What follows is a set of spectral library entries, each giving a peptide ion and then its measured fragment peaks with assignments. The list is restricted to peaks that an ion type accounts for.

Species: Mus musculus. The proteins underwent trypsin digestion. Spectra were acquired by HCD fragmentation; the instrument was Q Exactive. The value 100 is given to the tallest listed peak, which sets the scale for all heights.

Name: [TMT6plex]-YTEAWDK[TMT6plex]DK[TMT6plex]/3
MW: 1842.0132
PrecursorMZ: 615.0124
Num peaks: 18
136.076 4 imm(Y)
230.170 100 tag ion
365.239 7 a1
376.276 44 y1
393.234 12 b1
424.784 25 y3^2+
473.293 7 y2-18
482.298 3 y4^2+
491.303 6 y2
494.282 6 b2
595.329 3 a3
610.857 7 y6^2+
623.324 12 b3
694.360 8 b4
725.900 4 y8^2+
734.379 6 b8^2+
880.441 3 b5
995.469 12 b6
P(correct): 99%

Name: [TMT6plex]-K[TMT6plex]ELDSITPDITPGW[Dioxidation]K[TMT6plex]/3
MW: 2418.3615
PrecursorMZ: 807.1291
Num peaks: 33
185.092 7 int. PD-28
201.123 4 int. SI
213.087 38 int. PD
230.171 57 tag ion
314.135 8 int. TPD
326.172 8 int. PDI
358.739 15 b2^2+
374.714 15 y4^2+
376.276 24 y1
415.282 4 b3^2+
427.218 4 int. ITPD
472.795 100 b4^2+
507.307 9 b5-18^2+
516.312 38 b5^2+
572.854 17 b6^2+
577.319 16 y2-17
587.431 5 b1
594.346 6 y2
614.372 15 b7-18^2+
623.377 17 b7^2+
651.367 18 y3
716.474 4 b2
729.417 15 b9^2+
729.919 16 b9^2+ 13C
748.420 71 y4
827.483 5 b11-18^2+
849.468 15 y5
944.584 15 b4
962.551 5 y6
1013.605 4 b5-18
1031.615 7 b5
1144.703 4 b6
1174.632 6 y8
P(correct): 90%

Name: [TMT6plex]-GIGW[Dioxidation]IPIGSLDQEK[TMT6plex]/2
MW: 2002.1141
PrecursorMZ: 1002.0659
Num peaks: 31
183.150 7 int. IP-28
211.144 2 int. IP
230.171 91 tag ion
259.197 10 a1
268.166 2 int. PIG
287.192 40 b1
372.281 30 a2
376.276 45 y1
389.183 3 int. IGW[Dioxidation]
400.276 23 b2
457.297 13 b3
487.309 2 y2-18
505.319 10 y2
615.368 6 y3-18
616.350 13 y3-17
633.378 43 y3
647.372 39 a4
675.367 100 b4
748.405 8 y4
760.456 37 a5
788.451 27 b5
861.487 5 y5
885.505 3 b6
948.522 4 y6
970.597 4 a7
987.537 3 y7-18
998.591 5 b7
1005.541 14 y7
1197.670 2 y9-18
1215.680 23 y9
1370.754 5 b11
P(correct): 90%